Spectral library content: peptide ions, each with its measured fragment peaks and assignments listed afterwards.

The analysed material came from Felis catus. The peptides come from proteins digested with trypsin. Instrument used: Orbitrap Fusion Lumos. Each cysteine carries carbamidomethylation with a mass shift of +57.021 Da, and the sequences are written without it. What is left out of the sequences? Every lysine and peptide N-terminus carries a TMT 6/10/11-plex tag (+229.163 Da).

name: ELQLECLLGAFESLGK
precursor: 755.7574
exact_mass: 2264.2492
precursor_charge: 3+
peak_list:
  - mz: 1357.745
    int: 610
    ann: "b10+ 13C"
  - mz: 1356.744
    int: 563
    ann: "b10+"
  - mz: 1322.128
    int: 466
  - mz: 1285.706
    int: 740
    ann: "b9+"
  - mz: 1269.570
    int: 453
  - mz: 1228.675
    int: 1318
    ann: "b8+"
  - mz: 1150.662
    int: 506
    ann: "y9+"
  - mz: 1115.597
    int: 3379
    ann: "b7+"
  - mz: 1087.600
    int: 671
    ann: "a7+"
  - mz: 1037.584
    int: 1850
    ann: "y8+"
  - mz: 1024.594
    int: 539
  - mz: 1002.512
    int: 5854
    ann: "b6+"
  - mz: 974.519
    int: 464
    ann: "a6+"
  - mz: 915.533
    int: 402
  - mz: 911.504
    int: 3325
  - mz: 909.524
    int: 1806
    ann: "y6+"
  - mz: 896.467
    int: 434
  - mz: 846.479
    int: 684
  - mz: 842.482
    int: 4528
    ann: "b5+"
  - mz: 762.455
    int: 2817
    ann: "y5+"
  - mz: 744.444
    int: 702
    ann: "y5-H2O+"
  - mz: 739.124
    int: 430
  - mz: 725.831
    int: 367
  - mz: 713.440
    int: 2522
    ann: "b4+"
  - mz: 643.359
    int: 458
  - mz: 633.414
    int: 4514
    ann: "y4+"
  - mz: 614.844
    int: 825
  - mz: 600.357
    int: 3833
    ann: "b3+"
  - mz: 558.301
    int: 1138
  - mz: 546.382
    int: 2229
    ann: "y3+"
  - mz: 521.714
    int: 403
  - mz: 512.798
    int: 1693
  - mz: 504.289
    int: 402
  - mz: 501.762
    int: 1122
  - mz: 472.296
    int: 469
    ann: "b2+"
  - mz: 456.255
    int: 1806
  - mz: 447.253
    int: 544
  - mz: 433.297
    int: 9999
    ann: "y2+"
  - mz: 430.259
    int: 850
  - mz: 421.744
    int: 1593
  - mz: 376.276
    int: 1921
    ann: "y1+"
  - mz: 350.734
    int: 438
  - mz: 346.347
    int: 409
  - mz: 346.141
    int: 466
  - mz: 302.150
    int: 395
  - mz: 277.118
    int: 834
    ann: "FE internal"
  - mz: 272.071
    int: 380
  - mz: 249.123
    int: 547
    ann: "FE-CO internal"
  - mz: 246.127
    int: 401
  - mz: 230.170
    int: 1611
    ann: "intact tag"
  - mz: 207.100
    int: 383
  - mz: 199.071
    int: 425
  - mz: 191.118
    int: 458
  - mz: 190.351
    int: 368
  - mz: 178.238
    int: 1493
  - mz: 177.003
    int: 425
  - mz: 147.790
    int: 271
  - mz: 140.316
    int: 290
  - mz: 136.075
    int: 663
  - mz: 133.043
    int: 1141
    ann: "imm(C(cam))"
  - mz: 120.081
    int: 2154
    ann: "imm(F)"
  - mz: 120.077
    int: 308
  - mz: 110.000
    int: 281
  - mz: 102.055
    int: 471
    ann: "imm(E)"
Certainty: 0.99

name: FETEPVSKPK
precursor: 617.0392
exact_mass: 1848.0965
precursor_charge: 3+
peak_list:
  - mz: 1534.839
    int: 1496
  - mz: 1219.658
    int: 735
  - mz: 1113.738
    int: 1157
    ann: "y6+"
  - mz: 1109.471
    int: 540
  - mz: 1078.573
    int: 948
  - mz: 1076.570
    int: 1014
  - mz: 1074.570
    int: 664
  - mz: 1003.526
    int: 771
  - mz: 980.557
    int: 1134
  - mz: 956.610
    int: 653
  - mz: 952.551
    int: 978
  - mz: 932.490
    int: 801
    ann: "b6+"
  - mz: 881.481
    int: 2473
  - mz: 856.462
    int: 850
  - mz: 846.492
    int: 9999
  - mz: 846.407
    int: 944
  - mz: 845.989
    int: 5178
  - mz: 837.985
    int: 1615
  - mz: 824.461
    int: 1370
  - mz: 810.473
    int: 1573
  - mz: 770.382
    int: 607
  - mz: 750.635
    int: 626
  - mz: 736.939
    int: 1744
    ann: "y9++"
  - mz: 736.370
    int: 2523
    ann: "b4+"
  - mz: 688.894
    int: 2490
    ann: "b8++"
  - mz: 677.392
    int: 1905
  - mz: 674.893
    int: 1208
  - mz: 672.421
    int: 1499
    ann: "y8++"
  - mz: 649.397
    int: 2082
  - mz: 641.414
    int: 638
    ann: "PVSK internal"
  - mz: 611.032
    int: 1175
    ann: "precursor-H2O+++"
  - mz: 584.857
    int: 2717
  - mz: 583.857
    int: 640
  - mz: 578.325
    int: 978
  - mz: 564.355
    int: 783
  - mz: 557.373
    int: 3656
    ann: "y6++"
  - mz: 506.280
    int: 1042
    ann: "b2+"
  - mz: 481.272
    int: 3951
  - mz: 478.285
    int: 907
    ann: "a2+"
  - mz: 477.321
    int: 782
  - mz: 476.783
    int: 503
  - mz: 473.328
    int: 5673
    ann: "y2+"
  - mz: 441.244
    int: 2551
  - mz: 377.238
    int: 1566
    ann: "b1+"
  - mz: 376.275
    int: 2608
    ann: "y1+"
  - mz: 367.228
    int: 609
  - mz: 349.243
    int: 552
    ann: "a1+"
  - mz: 339.201
    int: 1083
  - mz: 325.202
    int: 2863
  - mz: 300.558
    int: 519
  - mz: 289.665
    int: 1623
  - mz: 253.085
    int: 1397
  - mz: 248.180
    int: 995
  - mz: 241.139
    int: 861
  - mz: 240.663
    int: 479
  - mz: 235.074
    int: 491
  - mz: 230.170
    int: 6530
    ann: "intact tag"
  - mz: 229.166
    int: 570
  - mz: 189.086
    int: 1002
  - mz: 188.159
    int: 681
  - mz: 178.262
    int: 468
  - mz: 156.745
    int: 586
  - mz: 120.081
    int: 578
    ann: "imm(F)"
  - mz: 110.071
    int: 811
Certainty: 0.99

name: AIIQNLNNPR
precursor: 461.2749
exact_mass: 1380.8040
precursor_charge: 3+
peak_list:
  - mz: 866.412
    int: 432
  - mz: 855.440
    int: 370
    ann: "y7+"
  - mz: 838.416
    int: 1127
    ann: "y7-NH3+"
  - mz: 821.390
    int: 1002
  - mz: 804.361
    int: 289
  - mz: 769.477
    int: 1892
    ann: "b5+"
  - mz: 767.414
    int: 260
  - mz: 764.412
    int: 1037
  - mz: 752.449
    int: 358
    ann: "b5-NH3+"
  - mz: 746.446
    int: 389
  - mz: 741.482
    int: 376
    ann: "a5+"
  - mz: 738.352
    int: 291
  - mz: 727.384
    int: 2829
    ann: "y6+"
  - mz: 710.358
    int: 867
    ann: "y6-NH3+"
  - mz: 693.327
    int: 261
  - mz: 676.422
    int: 602
  - mz: 655.435
    int: 2092
    ann: "b4+"
  - mz: 649.392
    int: 304
  - mz: 636.318
    int: 279
  - mz: 623.328
    int: 320
  - mz: 613.342
    int: 1553
    ann: "y5+"
  - mz: 608.325
    int: 284
  - mz: 600.357
    int: 1029
  - mz: 563.340
    int: 460
  - mz: 544.403
    int: 675
  - mz: 529.318
    int: 463
  - mz: 527.376
    int: 5263
    ann: "b3+"
  - mz: 506.311
    int: 854
  - mz: 500.258
    int: 4382
    ann: "y4+"
  - mz: 499.380
    int: 597
    ann: "a3+"
  - mz: 489.360
    int: 516
  - mz: 487.271
    int: 834
  - mz: 483.231
    int: 604
    ann: "y4-NH3+"
  - mz: 473.256
    int: 808
  - mz: 444.303
    int: 392
  - mz: 433.298
    int: 272
  - mz: 433.243
    int: 323
  - mz: 416.235
    int: 1026
  - mz: 414.292
    int: 9999
    ann: "b2+"
  - mz: 393.225
    int: 290
  - mz: 386.297
    int: 1654
    ann: "a2+"
  - mz: 386.215
    int: 1178
    ann: "y3+"
  - mz: 376.276
    int: 1571
  - mz: 369.189
    int: 568
    ann: "y3-NH3+"
  - mz: 345.197
    int: 280
  - mz: 335.134
    int: 265
  - mz: 301.208
    int: 3640
    ann: "b1+"
  - mz: 294.144
    int: 309
  - mz: 273.212
    int: 810
    ann: "a1+"
  - mz: 272.172
    int: 1643
    ann: "y2+"
  - mz: 255.145
    int: 1965
    ann: "y2-NH3+"
  - mz: 230.170
    int: 1770
    ann: "intact tag"
  - mz: 228.134
    int: 361
    ann: "NL internal"
  - mz: 200.139
    int: 281
    ann: "NL-CO internal"
  - mz: 190.097
    int: 289
  - mz: 178.236
    int: 407
  - mz: 176.584
    int: 378
  - mz: 175.119
    int: 1787
    ann: "y1+"
  - mz: 158.092
    int: 575
    ann: "y1-NH3+"
  - mz: 136.076
    int: 724
  - mz: 120.081
    int: 737
  - mz: 115.086
    int: 291
  - mz: 110.071
    int: 498
  - mz: 101.071
    int: 1138
    ann: "imm(Q)"
Certainty: 0.99

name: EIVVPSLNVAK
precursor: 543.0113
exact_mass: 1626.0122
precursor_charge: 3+
peak_list:
  - mz: 967.597
    int: 865
    ann: "b7+"
  - mz: 854.517
    int: 2204
    ann: "b6+"
  - mz: 836.509
    int: 2149
    ann: "b6-H2O+"
  - mz: 804.448
    int: 988
  - mz: 799.566
    int: 1496
  - mz: 760.404
    int: 1722
  - mz: 753.388
    int: 1268
  - mz: 747.495
    int: 915
  - mz: 686.485
    int: 926
  - mz: 670.434
    int: 9999
    ann: "b4+"
  - mz: 660.424
    int: 2861
    ann: "y4+"
  - mz: 647.431
    int: 868
  - mz: 640.306
    int: 1811
  - mz: 615.272
    int: 891
  - mz: 586.411
    int: 1235
  - mz: 571.365
    int: 7612
    ann: "b3+"
  - mz: 561.359
    int: 1150
  - mz: 546.381
    int: 2507
    ann: "y3+"
  - mz: 534.344
    int: 1931
  - mz: 498.288
    int: 805
  - mz: 494.288
    int: 1842
  - mz: 491.302
    int: 1109
  - mz: 490.621
    int: 782
  - mz: 489.360
    int: 964
  - mz: 474.332
    int: 5039
  - mz: 473.329
    int: 4538
  - mz: 472.293
    int: 1549
    ann: "b2+"
  - mz: 463.307
    int: 1348
  - mz: 461.253
    int: 827
  - mz: 458.287
    int: 1002
  - mz: 447.313
    int: 9140
    ann: "y2+"
  - mz: 430.286
    int: 2209
    ann: "y2-NH3+"
  - mz: 412.218
    int: 1559
    ann: "PSLN internal"
  - mz: 405.574
    int: 827
  - mz: 400.856
    int: 756
  - mz: 380.208
    int: 1150
  - mz: 376.276
    int: 6684
    ann: "y1+"
  - mz: 359.214
    int: 1218
    ann: "b1+"
  - mz: 327.703
    int: 897
  - mz: 285.135
    int: 1914
  - mz: 280.166
    int: 953
  - mz: 257.140
    int: 2285
  - mz: 230.170
    int: 3913
    ann: "intact tag"
  - mz: 187.373
    int: 586
  - mz: 185.092
    int: 765
    ann: "PS internal"
  - mz: 175.157
    int: 705
  - mz: 167.082
    int: 904
    ann: "PS-H2O internal"
  - mz: 136.076
    int: 1379
  - mz: 135.246
    int: 566
  - mz: 134.457
    int: 487
  - mz: 124.193
    int: 490
  - mz: 120.081
    int: 2285
  - mz: 110.142
    int: 475
  - mz: 110.071
    int: 3747
  - mz: 102.055
    int: 1246
    ann: "imm(E)"
Certainty: 0.99